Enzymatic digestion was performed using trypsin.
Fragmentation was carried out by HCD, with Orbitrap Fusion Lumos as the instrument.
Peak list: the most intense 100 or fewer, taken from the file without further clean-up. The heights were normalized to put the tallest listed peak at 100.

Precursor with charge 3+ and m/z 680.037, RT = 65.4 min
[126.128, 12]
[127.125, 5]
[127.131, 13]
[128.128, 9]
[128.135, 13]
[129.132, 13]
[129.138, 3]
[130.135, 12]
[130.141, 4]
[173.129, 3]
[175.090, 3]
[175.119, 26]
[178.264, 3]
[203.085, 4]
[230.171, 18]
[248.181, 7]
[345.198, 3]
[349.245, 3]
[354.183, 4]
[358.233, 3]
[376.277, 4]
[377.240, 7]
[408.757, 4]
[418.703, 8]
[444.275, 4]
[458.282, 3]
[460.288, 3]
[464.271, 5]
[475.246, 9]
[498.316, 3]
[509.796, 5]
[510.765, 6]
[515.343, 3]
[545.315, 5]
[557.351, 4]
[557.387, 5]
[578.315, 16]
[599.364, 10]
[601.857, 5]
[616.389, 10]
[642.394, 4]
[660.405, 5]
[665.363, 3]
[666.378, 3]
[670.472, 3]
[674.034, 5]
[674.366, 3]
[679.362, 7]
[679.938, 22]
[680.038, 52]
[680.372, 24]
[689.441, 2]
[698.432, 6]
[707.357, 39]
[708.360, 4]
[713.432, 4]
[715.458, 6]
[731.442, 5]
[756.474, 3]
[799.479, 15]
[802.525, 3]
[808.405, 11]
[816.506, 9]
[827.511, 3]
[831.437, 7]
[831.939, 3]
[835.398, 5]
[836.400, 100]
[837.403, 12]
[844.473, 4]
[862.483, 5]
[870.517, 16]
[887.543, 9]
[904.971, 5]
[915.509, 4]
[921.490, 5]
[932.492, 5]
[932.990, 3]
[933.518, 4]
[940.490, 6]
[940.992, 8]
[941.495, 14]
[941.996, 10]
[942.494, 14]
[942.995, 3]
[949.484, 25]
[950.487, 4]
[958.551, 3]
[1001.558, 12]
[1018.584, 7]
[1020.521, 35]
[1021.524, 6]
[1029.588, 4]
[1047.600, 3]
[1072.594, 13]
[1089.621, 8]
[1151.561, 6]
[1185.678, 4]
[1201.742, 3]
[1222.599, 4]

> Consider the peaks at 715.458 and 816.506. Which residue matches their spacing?
The peaks are 101.048 apart, matching threonine (T) with residue mass 101.048.

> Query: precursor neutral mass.
2037.089 Da, found by subtracting 1.00728 from the m/z and multiplying the difference by 3.

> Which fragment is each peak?
836.400 → b5
680.038 → precursor^3
707.357 → b4
1020.521 → b7
175.119 → y1
949.484 → b6
680.372 → precursor^3 M+1
230.171 → whole tag
870.517 → y8-NH3
578.315 → b3
799.479 → y7-NH3
1072.594 → y10-NH3
129.132 → reporter ion
128.135 → reporter ion
127.131 → reporter ion
130.135 → reporter ion
837.403 → b5 M+1
1001.558 → y9-NH3
126.128 → reporter ion
808.405 → a5
599.364 → y5-NH3
616.389 → y5
128.128 → reporter ion
816.506 → y7
887.543 → y8
1089.621 → y10
377.240 → b1
1018.584 → y9
831.437 → y15^2
679.362 → a4
1151.561 → b8
698.432 → y6-NH3
1021.524 → b7 M+1
715.458 → y6
932.492 → b15^2
464.271 → b2
601.857 → y11^2
545.315 → y10^2
509.796 → y9^2
127.125 → reporter ion
674.034 → precursor-H2O^3
921.490 → a6
408.757 → y7^2
708.360 → b4 M+1
444.275 → y8^2
203.085 → internal AM
130.141 → reporter ion
950.487 → b6 M+1
1185.678 → y11-NH3
1222.599 → b9
674.366 → precursor-H2O^3 M+1
498.316 → y4-NH3
666.378 → y12^2
515.343 → y4
175.090 → internal AM-CO
932.990 → b15^2 M+1
831.939 → y15^2 M+1
129.138 → reporter ion
349.245 → a1
358.233 → y6^2

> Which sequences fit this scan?
(tmt)-FSNEEIAMATVTALRR (confidence 0.99)